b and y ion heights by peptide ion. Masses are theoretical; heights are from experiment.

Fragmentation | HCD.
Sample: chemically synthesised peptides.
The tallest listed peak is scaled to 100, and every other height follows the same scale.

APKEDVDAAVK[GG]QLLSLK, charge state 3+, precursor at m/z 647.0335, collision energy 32
(147.113, 40) (y1)
(169.097, 13) (b2)
(260.197, 20) (y2)
(271.134, 9) (b5²⁺)
(297.192, 10) (b3)
(347.229, 83) (y3)
(378.182, 12) (b7²⁺)
(413.701, 27) (b8²⁺)
(426.235, 8) (b4)
(449.219, 10) (b9²⁺)
(460.313, 45) (y4)
(472.300, 41) (y7²⁺)
(521.835, 49) (y8²⁺)
(541.262, 11) (b5)
(557.353, 12) (y9²⁺)
(573.397, 45) (y5)
(592.872, 7) (y10²⁺)
(619.822, 9) (b11²⁺)
(640.330, 19) (b6)
(683.852, 6) (b12²⁺)
(699.919, 3) (y12²⁺)
(701.456, 77) (y6)
(740.394, 8) (b13²⁺)
(755.357, 47) (b7)
(757.433, 2) (y13²⁺)
(796.936, 5) (b14²⁺)
(821.954, 5) (y14²⁺)
(826.394, 65) (b8)
(840.452, 5) (b15²⁺)
(886.002, 21) (y15²⁺)
(896.994, 3) (b16²⁺)
(897.431, 92) (b9)
(934.528, 5) (y16²⁺)
(943.594, 100) (y7)
(996.500, 45) (b10)
(1042.662, 33) (y8)
(1113.699, 13) (y9)
(1184.736, 4) (y10)
(1238.638, 4) (b11)
(1299.763, 3) (y11)
(1513.858, 2) (y13)

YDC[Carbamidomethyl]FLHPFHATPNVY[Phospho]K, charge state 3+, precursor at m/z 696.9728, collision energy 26
(147.113, 25) (y1)
(245.109, 7) (y3²⁺)
(279.098, 34) (b2)
(302.131, 7) (y4²⁺)
(350.657, 9) (y5²⁺)
(390.142, 9) (y2)
(439.128, 25) (b3)
(505.229, 8) (y8²⁺)
(609.263, 28) (b9²⁺)
(627.289, 100) (y10²⁺)
(644.782, 29) (b10²⁺)
(695.306, 47) (b11²⁺)
(695.819, 78) (y11²⁺)
(699.281, 7) (b5)
(700.307, 76) (y5)
(752.361, 56) (y12²⁺)
(801.354, 26) (y6)
(825.895, 69) (y13²⁺)
(836.340, 39) (b6)
(905.910, 97) (y14²⁺)
(963.424, 64) (y15²⁺)

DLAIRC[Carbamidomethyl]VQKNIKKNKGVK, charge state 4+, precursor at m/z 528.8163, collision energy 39
(147.113, 80) (y1)
(229.118, 58) (b2)
(246.181, 17) (y2)
(273.174, 4) (y5²⁺)
(300.155, 14) (b3)
(303.203, 29) (y3)
(401.269, 6) (y7²⁺)
(431.298, 17) (y4)
(457.811, 5) (y8²⁺)
(514.832, 13) (y9²⁺)
(542.800, 6) (b9²⁺)
(545.341, 38) (y5)
(567.342, 4) (y14³⁺)
(578.880, 13) (y10²⁺)
(605.037, 27) (y15³⁺)
(628.716, 100) (y16³⁺)
(666.410, 5) (y17³⁺)
(673.436, 54) (y6)
(801.531, 39) (y7)
(914.615, 15) (y8)
(956.498, 5) (b8)
(1028.657, 11) (y9)

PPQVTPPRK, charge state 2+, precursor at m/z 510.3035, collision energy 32
(147.113, 1) (y1)
(195.113, 6) (b2)
(249.163, 2) (y4²⁺)
(323.171, 9) (b3)
(400.267, 2) (y3)
(413.251, 8) (y7²⁺)
(422.240, 7) (b4)
(437.251, 7) (b8²⁺)
(461.777, 100) (y8²⁺)
(497.319, 27) (y4)
(523.287, 6) (b5)
(598.367, 29) (y5)
(697.436, 32) (y6)
(825.494, 17) (y7)
(922.547, 17) (y8)

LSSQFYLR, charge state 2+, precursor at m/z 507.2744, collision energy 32
(175.119, 31) (y1)
(201.123, 22) (b2)
(288.203, 11) (y2)
(451.266, 23) (y3)
(598.335, 65) (y4)
(726.393, 23) (y5)
(813.425, 96) (y6)
(900.457, 100) (y7)

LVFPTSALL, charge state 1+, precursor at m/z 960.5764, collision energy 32
(213.160, 39) (b2)
(245.186, 9) (y2)
(360.228, 15) (b3)
(403.255, 10) (y4)
(601.356, 100) (y6)
(716.398, 20) (b7)
(748.424, 42) (y7)
(829.482, 8) (b8)

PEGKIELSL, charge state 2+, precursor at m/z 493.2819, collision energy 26
(132.102, 33) (y1)
(219.134, 100) (y2)
(227.103, 56) (b2)
(284.124, 4) (b3)
(327.676, 4) (b6²⁺)
(332.218, 11) (y3)
(384.219, 53) (b7²⁺)
(412.219, 22) (b4)
(427.735, 70) (b8²⁺)
(461.261, 8) (y4)
(525.303, 18) (b5)
(574.345, 2) (y5)
(654.346, 33) (b6)
(702.440, 2) (y6)
(759.461, 94) (y7)
(767.430, 66) (b7)
(854.462, 28) (b8)
(888.504, 66) (y8)

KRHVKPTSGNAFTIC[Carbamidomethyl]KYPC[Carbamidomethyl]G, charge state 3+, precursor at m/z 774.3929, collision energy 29
(236.070, 18) (y2)
(285.203, 3) (b2)
(325.216, 3) (b5²⁺)
(333.123, 100) (y3)
(422.262, 1) (b3)
(424.267, 3) (b7²⁺)
(467.783, 3) (b8²⁺)
(496.186, 16) (y4)
(496.293, 3) (b9²⁺)
(521.331, 9) (b4)
(553.315, 12) (b10²⁺)
(588.833, 27) (b11²⁺)
(624.281, 7) (y5)
(649.426, 22) (b5)
(662.368, 28) (b12²⁺)
(712.891, 13) (b13²⁺)
(769.434, 15) (b14²⁺)
(784.312, 12) (y6)
(836.877, 4) (y15²⁺)
(849.449, 10) (b15²⁺)
(897.396, 6) (y7)
(900.924, 1) (y16²⁺)
(913.496, 18) (b16²⁺)
(995.028, 37) (b17²⁺)
(998.443, 10) (y8)
(1145.512, 4) (y9)

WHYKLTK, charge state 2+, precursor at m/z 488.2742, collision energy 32
(147.113, 38) (y1)
(248.160, 33) (y2)
(324.146, 91) (b2)
(361.245, 27) (y3)
(395.235, 100) (y6²⁺)
(415.221, 4) (b6²⁺)
(487.209, 18) (b3)
(489.340, 18) (y4)
(615.304, 5) (b4)
(652.403, 93) (y5)
(728.388, 8) (b5)
(789.462, 48) (y6)
(829.436, 7) (b6)

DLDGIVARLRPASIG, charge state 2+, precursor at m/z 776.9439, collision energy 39
(189.123, 4) (y2)
(229.118, 22) (b2)
(276.155, 2) (y3)
(344.145, 10) (b3)
(401.167, 24) (b4)
(435.269, 1) (y8²⁺)
(444.245, 7) (y5)
(470.788, 2) (y9²⁺)
(514.251, 5) (b5)
(520.322, 3) (y10²⁺)
(555.325, 5) (b10²⁺)
(576.864, 3) (y11²⁺)
(600.346, 4) (y6)
(605.375, 100) (y12²⁺)
(662.888, 3) (y13²⁺)
(682.886, 3) (b13²⁺)
(713.430, 8) (y7)
(719.430, 26) (y14²⁺)
(840.457, 2) (b8)
(940.569, 1) (y9)
(1039.637, 1) (y10)